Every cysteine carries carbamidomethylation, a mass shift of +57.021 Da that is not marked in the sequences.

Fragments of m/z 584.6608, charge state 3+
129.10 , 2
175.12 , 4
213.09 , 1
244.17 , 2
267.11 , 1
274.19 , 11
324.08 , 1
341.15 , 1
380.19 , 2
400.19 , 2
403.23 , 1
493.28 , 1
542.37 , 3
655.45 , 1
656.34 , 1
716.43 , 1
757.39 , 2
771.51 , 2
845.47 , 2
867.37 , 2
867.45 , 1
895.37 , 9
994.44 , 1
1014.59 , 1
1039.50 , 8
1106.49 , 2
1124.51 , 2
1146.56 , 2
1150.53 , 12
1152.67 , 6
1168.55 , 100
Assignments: 244.17 is y2, 542.37 is y5, 655.45 is y6, 267.11 is b2, 380.19 is b3, 493.28 is b4, 656.34 is b5, 757.39 is b6, 129.10 is y1-H2O
Assignment: EHLIYTPDQLAVKPK, strong
Formula: C81H130N20O23
Precursor mass error: -0.7 ppm
Bond coverage: 8 of 14
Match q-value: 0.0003
Protein: NADH-quinone oxidoreductase subunit I (nuoI, A0A2K5AP95)
Order not shown by the fragments: E1-H2, P7-Q9, A11-K13, P14-K15

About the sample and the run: Material from Candidatus Nitrosocaldus cavascurensis was analysed. Conditions of this sample: material: cell membrane fraction; medium: freshwater medium with 1 mM ammonium chloride and 1 mM pyruvate; setting: bioreactor batch culture at 68 °C, pH 7.0; extract: n-dodecyl-beta-D-maltoside solubilized membrane proteins, blue-native PAGE gel bands. Protein digestion was performed with trypsin. Tandem mass spectra were obtained on Q Exactive HF. These are deconvoluted peaks, so an ion of higher charge, the precursor included, can appear at its 1+ m/z.